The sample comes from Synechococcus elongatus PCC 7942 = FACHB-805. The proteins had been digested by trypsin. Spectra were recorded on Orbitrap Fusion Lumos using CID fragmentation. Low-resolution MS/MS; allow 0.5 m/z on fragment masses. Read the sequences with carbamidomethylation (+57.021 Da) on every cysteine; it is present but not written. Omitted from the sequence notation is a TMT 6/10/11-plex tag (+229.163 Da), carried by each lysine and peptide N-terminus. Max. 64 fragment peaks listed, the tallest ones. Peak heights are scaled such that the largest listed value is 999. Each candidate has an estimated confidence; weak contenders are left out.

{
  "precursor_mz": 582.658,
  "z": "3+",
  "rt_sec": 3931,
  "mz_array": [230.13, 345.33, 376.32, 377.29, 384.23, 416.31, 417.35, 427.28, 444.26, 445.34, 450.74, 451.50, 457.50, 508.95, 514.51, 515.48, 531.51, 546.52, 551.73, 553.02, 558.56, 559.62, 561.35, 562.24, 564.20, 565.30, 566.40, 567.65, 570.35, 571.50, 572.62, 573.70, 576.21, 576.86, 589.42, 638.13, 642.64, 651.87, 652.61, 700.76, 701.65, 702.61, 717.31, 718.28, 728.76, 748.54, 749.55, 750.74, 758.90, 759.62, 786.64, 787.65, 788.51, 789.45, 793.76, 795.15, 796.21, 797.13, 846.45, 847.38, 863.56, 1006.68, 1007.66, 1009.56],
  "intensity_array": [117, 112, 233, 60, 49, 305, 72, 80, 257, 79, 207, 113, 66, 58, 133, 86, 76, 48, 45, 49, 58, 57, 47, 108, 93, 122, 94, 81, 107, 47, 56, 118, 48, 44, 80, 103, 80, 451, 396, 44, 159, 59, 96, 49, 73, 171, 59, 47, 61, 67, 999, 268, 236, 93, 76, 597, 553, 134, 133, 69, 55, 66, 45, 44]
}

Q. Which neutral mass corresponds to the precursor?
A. The expression (m/z − 1.00728) × 3 evaluates to 1744.952 Da.

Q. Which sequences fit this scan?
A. DVSWEVKPGDR [99%]

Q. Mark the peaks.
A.
ion	m/z
b1	345.33
a2	416.31
y4-17 or b2-17	427.28
y4 or b2	444.26
y6^2	450.74
y9^2 or b7^2	651.87
y10^2	701.65
b4	717.31
b4 iso1	718.28
b10^2	786.64
b5	846.45
b5 iso1	847.38

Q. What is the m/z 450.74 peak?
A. You are looking at y6^2 at m/z 450.74, which corresponds to the last 6 residues (VKPGDR), charge 2+.

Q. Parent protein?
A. ATPase (Synpcc7942_0941, Q31PP8), residues 19 to 29.